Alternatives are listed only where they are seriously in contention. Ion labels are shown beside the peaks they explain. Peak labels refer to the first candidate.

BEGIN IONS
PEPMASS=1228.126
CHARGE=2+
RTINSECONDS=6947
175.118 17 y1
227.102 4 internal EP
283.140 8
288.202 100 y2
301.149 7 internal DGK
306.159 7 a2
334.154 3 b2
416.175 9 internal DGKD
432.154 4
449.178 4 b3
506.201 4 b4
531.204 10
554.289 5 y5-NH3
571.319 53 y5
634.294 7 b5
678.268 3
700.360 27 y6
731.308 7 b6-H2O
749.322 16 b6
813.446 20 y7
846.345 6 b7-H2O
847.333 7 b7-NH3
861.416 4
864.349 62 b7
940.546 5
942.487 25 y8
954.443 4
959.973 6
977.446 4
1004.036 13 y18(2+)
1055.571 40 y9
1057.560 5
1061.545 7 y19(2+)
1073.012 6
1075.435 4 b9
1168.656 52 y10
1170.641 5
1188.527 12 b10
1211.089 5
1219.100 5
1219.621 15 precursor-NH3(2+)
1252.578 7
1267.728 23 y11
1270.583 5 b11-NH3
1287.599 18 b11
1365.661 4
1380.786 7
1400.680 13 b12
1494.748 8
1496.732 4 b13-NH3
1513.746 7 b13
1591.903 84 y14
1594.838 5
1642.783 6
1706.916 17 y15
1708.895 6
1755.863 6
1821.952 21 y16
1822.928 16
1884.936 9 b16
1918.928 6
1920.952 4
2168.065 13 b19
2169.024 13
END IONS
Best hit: WFDGKDDPNLVILEIEPADIR
Confidence: 99%
Molecular formula: C112H171N27O35; Bonds covered: 16 of 20; Taxon: Bacillus atrophaeus; Neutral mass: 2454.237 Da

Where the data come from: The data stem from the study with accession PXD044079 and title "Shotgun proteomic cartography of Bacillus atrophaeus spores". Origin (species): Bacillus atrophaeus ATCC 9372. Experimental condition: strain: ATCC 9372; material: spores; extract: SDS-PAGE single band, trypsin digest. Protein cleavage by trypsin. Spectrometer: Q Exactive HF.